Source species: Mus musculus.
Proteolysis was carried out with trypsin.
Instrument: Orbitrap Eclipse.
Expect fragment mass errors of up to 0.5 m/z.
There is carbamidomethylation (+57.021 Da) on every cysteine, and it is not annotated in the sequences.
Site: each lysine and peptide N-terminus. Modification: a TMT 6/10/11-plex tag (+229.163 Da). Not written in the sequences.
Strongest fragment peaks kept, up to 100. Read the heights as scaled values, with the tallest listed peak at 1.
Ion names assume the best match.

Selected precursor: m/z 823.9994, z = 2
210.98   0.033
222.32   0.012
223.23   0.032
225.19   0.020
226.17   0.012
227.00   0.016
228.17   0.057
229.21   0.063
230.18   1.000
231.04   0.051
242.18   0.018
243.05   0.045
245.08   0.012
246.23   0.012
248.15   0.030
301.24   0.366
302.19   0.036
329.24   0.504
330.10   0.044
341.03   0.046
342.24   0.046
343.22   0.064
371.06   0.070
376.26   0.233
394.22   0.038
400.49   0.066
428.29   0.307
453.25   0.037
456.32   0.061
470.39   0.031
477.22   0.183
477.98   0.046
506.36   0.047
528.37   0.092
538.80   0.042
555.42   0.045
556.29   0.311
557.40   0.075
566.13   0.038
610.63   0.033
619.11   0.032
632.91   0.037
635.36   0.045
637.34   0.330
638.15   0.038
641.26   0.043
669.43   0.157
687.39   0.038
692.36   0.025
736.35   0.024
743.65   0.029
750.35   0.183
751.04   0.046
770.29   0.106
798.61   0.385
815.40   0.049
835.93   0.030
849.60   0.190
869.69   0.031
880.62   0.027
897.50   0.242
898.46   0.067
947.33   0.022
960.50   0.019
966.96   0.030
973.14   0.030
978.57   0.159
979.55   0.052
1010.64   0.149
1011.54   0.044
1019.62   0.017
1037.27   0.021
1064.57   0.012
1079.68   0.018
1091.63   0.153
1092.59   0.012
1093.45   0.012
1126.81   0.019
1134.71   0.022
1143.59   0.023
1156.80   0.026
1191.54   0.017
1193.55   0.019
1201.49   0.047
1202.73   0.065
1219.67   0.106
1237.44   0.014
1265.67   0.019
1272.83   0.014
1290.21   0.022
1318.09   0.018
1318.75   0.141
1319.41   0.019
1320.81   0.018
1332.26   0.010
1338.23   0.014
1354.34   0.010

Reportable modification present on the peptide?
No reportable modification.

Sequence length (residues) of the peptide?
Residues: 10.

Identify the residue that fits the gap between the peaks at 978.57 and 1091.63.
That is a gap of 113.06, so it matches leucine or isoleucine (L/I) (residue mass 113.08).

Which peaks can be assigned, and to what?
376.26 y1 +K, 477.22 y2 +T, 637.34 y3 +C, 750.35 y4 +L, 849.60 y5 +V, 978.57 y6 +E, 1091.63 y7 +L, 1219.67 y8 +Q, 1318.75 y9 +V, 329.24 b1 +V, 428.29 b2 +V, 556.29 b3 +Q, 669.43 b4 +L, 798.61 b5 +E, 897.50 b6 +V, 1010.64 b7 +L, 1202.73 y8-NH3, 301.24 a1, 528.37 a3, 557.40 b3 M+1, 638.15 y3 M+1, 898.46 b6 M+1, 979.55 y6 M+1, 1011.54 b7 M+1, 1092.59 y7 M+1

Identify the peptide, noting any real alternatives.
* VVQLEVLCTK [99%]

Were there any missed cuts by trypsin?
No missed sites.

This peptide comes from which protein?
5'-nucleotidase (Nt5e, Q61503), residues 471 to 480.